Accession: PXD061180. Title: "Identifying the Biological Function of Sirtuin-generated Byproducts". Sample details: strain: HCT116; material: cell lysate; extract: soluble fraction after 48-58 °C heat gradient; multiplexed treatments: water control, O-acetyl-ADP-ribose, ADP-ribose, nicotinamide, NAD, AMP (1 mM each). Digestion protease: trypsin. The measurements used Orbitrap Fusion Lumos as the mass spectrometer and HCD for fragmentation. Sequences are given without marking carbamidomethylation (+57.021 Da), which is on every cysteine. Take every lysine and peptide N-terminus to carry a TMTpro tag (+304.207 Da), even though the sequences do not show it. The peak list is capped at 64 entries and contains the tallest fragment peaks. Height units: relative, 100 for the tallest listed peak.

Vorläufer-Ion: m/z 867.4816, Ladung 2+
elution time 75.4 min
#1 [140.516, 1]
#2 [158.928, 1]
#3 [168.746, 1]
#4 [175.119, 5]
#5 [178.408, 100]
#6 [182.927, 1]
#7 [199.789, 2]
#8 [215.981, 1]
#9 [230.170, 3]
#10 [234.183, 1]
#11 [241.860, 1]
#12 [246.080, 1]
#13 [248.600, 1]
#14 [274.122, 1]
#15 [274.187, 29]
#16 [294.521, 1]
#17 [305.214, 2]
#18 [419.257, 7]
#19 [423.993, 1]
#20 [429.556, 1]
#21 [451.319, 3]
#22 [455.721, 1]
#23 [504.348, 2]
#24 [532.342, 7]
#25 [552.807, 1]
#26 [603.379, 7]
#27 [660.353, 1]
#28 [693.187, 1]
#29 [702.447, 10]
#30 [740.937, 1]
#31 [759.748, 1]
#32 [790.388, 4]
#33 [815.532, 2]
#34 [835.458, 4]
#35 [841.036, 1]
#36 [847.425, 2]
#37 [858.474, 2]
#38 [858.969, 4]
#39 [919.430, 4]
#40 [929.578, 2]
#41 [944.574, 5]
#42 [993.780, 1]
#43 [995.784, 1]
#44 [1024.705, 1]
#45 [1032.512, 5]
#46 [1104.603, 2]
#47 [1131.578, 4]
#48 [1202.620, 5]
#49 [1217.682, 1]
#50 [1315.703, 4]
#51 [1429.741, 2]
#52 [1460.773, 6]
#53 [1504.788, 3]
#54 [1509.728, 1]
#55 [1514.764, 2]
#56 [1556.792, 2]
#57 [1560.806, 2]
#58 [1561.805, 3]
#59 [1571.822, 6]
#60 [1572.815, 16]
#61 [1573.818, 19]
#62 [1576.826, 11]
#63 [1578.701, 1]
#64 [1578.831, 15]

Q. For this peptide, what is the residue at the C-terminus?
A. R, arginine.

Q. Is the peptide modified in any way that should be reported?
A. Nope.

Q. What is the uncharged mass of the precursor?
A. 1732.949 Da, where the mass equals 2 times (m/z − 1.00728).

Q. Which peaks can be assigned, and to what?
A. 274.187 y(2), 702.447 b(4), 603.379 b(3), 532.342 b(2), 419.257 b(1), 1460.773 b(10), 175.119 y(1), 1202.620 y(10), 1032.512 y(8), 944.574 b(6), 1315.703 y(11), 919.430 y(7), 858.969 parent-NH3²⁺, 790.388 y(6), 1131.578 y(9), 305.214 tag ion, 858.474 parent-H2O²⁺, 1104.603 b(7), 815.532 b(5), 504.348 a(2), 1217.682 b(8)

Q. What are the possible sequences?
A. NLAVLECLQDVR
How sure: 99%

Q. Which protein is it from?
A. Golgi apparatus protein 1 (GLG1, Q92896), residues 134 to 145.